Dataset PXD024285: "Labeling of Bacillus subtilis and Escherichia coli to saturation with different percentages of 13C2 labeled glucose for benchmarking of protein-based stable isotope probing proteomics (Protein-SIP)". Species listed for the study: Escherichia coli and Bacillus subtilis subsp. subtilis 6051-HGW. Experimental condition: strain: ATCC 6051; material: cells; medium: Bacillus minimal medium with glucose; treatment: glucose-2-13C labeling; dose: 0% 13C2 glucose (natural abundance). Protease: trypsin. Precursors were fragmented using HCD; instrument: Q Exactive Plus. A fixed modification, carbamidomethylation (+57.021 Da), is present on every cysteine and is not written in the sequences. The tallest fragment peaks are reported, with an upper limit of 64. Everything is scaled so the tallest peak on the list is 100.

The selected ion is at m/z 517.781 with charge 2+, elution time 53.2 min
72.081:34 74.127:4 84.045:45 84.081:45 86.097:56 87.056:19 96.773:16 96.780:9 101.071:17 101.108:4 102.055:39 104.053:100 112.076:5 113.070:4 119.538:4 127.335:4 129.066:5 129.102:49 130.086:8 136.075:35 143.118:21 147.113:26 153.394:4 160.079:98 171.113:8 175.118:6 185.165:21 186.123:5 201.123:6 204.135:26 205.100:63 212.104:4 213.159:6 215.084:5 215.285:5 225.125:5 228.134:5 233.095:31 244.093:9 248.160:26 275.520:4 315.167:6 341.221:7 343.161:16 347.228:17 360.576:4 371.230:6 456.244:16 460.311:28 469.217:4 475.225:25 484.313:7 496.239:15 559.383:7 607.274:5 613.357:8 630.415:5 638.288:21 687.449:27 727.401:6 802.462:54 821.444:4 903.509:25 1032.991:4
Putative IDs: {"MTDGAVLVTK": "high"}
Calculated monoisotopic mass: 1033.5478 Da; Intensity explained: 60%; Bonds covered: 9 of 9; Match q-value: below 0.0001; Taxon: Bacillus subtilis
Peak identities: 147.113 y1 +K; 248.160 y2 +T; 347.228 y3 +V; 460.311 y4 +L; 559.383 y5 +V; 630.415 y6 +A; 687.449 y7 +G; 802.462 y8 +D; 903.509 y9 +T; 233.095 b2 +MT; 129.102 y1-H2O; 130.086 y1-NH3; 215.084 b2-H2O; 205.100 a2; 101.071 internal GA-CO; 129.066 internal GA; 143.118 internal AV-CO; 171.113 internal AV; 185.165 internal VL-CO; 201.123 internal VT; 213.159 internal VL; 228.134 internal GAV; 244.093 internal DGA; 343.161 internal DGAV; 72.081 imm V; 84.081 imm K-NH3; 86.097 imm L/I; 101.108 imm K; 104.053 imm M
Likely also present: KLELENAEQYEGK (3+), giving 204.135 y2; 371.230 b3; 484.313 b4; 496.239 y4; 613.357 b5; 727.401 b6